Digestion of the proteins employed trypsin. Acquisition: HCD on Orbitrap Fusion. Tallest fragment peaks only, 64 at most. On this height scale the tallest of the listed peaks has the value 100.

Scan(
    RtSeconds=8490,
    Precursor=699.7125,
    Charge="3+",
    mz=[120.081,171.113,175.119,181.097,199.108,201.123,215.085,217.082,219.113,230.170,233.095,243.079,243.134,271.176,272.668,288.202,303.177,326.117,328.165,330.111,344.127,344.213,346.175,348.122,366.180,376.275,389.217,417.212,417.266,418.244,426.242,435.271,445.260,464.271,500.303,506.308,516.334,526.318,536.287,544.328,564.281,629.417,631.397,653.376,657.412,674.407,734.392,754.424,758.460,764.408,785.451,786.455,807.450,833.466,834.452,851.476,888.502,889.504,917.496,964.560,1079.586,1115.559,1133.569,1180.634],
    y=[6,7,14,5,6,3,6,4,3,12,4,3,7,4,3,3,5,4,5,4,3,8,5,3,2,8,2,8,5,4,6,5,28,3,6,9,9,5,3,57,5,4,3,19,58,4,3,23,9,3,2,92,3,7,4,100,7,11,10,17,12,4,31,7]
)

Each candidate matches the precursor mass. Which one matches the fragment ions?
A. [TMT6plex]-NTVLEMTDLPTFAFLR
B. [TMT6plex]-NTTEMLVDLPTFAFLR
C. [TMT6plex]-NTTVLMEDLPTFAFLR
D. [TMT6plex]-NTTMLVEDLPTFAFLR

The answer is A, [TMT6plex]-NTVLEMTDLPTFAFLR. Matched fragment ions of the b and y series: 18 for A, 13 for B, 15 for C and 14 for D.

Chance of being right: 99%
Assigned peaks: 120.081 is immonium F, 171.113 is int(PT-CO), 175.119 is y1, 181.097 is int(PT-H2O), 199.108 is int(PT), 201.123 is int(TV), 215.085 is int(MT-H2O), 217.082 is int(TD), 219.113 is int(FA), 230.170 is intact tag, 233.095 is int(MT), 243.134 is int(LE), 271.176 is y2-NH3, 288.202 is y2, 328.165 is int(PTF-H2O), 330.111 is int(MTD-H2O), 344.213 is b1, 346.175 is int(PTF), 348.122 is int(MTD), 366.180 is int(FAF), 417.212 is int(PTFA), 417.266 is a2, 418.244 is y3-NH3, 426.242 is y7++, 435.271 is y3, 445.260 is b2, 506.308 is y4, 516.334 is a3, 526.318 is b3-H2O, 544.328 is b3, 564.281 is int(PTFAF), 629.417 is a4, 653.376 is y5, 657.412 is b4, 754.424 is y6, 758.460 is a5, 786.455 is b5, 833.466 is y7-H2O, 834.452 is y7-NH3, 851.476 is y7, 889.504 is a6, 917.496 is b6, 964.560 is y8, 1079.586 is y9, 1115.559 is b8-H2O, 1133.569 is b8, 1180.634 is y10